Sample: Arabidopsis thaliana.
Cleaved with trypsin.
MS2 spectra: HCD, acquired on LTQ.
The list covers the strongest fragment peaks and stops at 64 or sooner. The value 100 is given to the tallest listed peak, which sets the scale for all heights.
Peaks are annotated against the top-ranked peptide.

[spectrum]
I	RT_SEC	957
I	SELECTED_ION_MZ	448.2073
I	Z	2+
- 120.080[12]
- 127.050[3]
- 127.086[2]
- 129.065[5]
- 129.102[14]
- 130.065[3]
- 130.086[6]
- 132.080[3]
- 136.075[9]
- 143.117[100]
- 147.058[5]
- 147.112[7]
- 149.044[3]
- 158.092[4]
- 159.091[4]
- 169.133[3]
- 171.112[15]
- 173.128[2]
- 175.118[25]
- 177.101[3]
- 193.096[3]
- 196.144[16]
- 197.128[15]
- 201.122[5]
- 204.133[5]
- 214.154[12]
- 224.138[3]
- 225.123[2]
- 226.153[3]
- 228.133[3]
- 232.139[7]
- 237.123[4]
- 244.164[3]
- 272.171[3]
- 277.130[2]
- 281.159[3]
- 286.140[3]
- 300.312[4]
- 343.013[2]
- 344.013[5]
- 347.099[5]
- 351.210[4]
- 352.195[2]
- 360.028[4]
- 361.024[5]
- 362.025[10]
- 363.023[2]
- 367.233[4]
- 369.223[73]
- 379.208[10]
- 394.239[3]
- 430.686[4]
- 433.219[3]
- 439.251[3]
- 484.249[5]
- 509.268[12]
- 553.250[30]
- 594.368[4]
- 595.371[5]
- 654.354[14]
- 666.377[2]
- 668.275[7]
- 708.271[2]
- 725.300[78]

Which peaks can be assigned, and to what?
175.118 y(1) +R | 232.139 y(2) +G | 379.208 y(3) +F | 553.250 y(4) +C(+71.04) | 277.130 y(4)++ | 668.275 y(5) +D | 725.300 y(6) +G | 171.112 b(2) +GI | 228.133 b(3) +G | 158.092 y(1)-NH3 | 708.271 y(6)-NH3 | 143.117 a(2) | 286.140 int IGD | 347.099 int GDC(+71.04) | 120.080 imm(F)

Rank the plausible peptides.
#1 GIGDC(+71.04)FGR | fairly confident, 90%

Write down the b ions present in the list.
b2 and b3.

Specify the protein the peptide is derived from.
ADP,ATP carrier protein 1, mitochondrial (AAC1, P31167), residues 126 to 133 (not unique: other genes encoding it, 1).

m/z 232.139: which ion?
mz=232.139; ion=y(2); description=the last 2 residues (GR), charge 1+

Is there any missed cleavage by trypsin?
Zero.